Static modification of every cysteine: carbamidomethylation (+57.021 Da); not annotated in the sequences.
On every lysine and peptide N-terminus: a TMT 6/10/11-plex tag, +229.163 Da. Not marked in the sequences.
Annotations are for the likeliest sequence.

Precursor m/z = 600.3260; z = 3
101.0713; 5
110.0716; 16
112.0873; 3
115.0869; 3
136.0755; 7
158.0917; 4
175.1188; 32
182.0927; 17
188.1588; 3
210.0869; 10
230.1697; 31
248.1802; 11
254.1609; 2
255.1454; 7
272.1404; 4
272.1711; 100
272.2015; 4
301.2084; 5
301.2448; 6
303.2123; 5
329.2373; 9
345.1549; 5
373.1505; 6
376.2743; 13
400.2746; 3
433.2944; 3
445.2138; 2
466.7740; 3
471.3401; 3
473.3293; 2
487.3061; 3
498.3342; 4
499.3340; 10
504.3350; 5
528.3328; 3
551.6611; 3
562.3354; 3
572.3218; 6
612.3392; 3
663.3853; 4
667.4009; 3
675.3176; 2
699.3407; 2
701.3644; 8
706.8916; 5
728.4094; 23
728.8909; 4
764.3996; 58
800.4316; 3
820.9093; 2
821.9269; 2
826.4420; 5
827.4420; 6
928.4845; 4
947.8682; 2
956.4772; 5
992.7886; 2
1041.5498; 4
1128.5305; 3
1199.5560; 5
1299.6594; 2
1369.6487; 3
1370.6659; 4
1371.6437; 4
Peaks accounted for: [(175.12, "y1"), (272.17, "y2"), (329.24, "b1"), (400.27, "b2"), (572.32, "b4"), (701.36, "b5"), (800.43, "b6"), (928.48, "b7"), (706.89, "b11++"), (764.40, "b12++"), (158.09, "y1-NH3"), (254.16, "y2-H2O"), (255.15, "y2-NH3"), (301.24, "a1"), (101.07, "imm. Q"), (112.09, "imm. R-NH3"), (230.17, "intact tag")]
Sequences that fit:
1. VAGDEVQLTNRDPR (very strong, 99%)
Modifications: only the fixed ones
Calculated mass: 1797.9536 Da
Matched intensity: 54%
Bond coverage: 9 of 13
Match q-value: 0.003

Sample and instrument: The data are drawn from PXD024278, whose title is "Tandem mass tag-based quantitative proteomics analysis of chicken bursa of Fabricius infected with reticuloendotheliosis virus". The sample analysed here came from Gallus gallus. Sample details: strain: specific-pathogen-free chicken; material: bursa of Fabricius; fraction: 5. Digestion: trypsin. Fragmentation: HCD; instrument: Q Exactive Plus.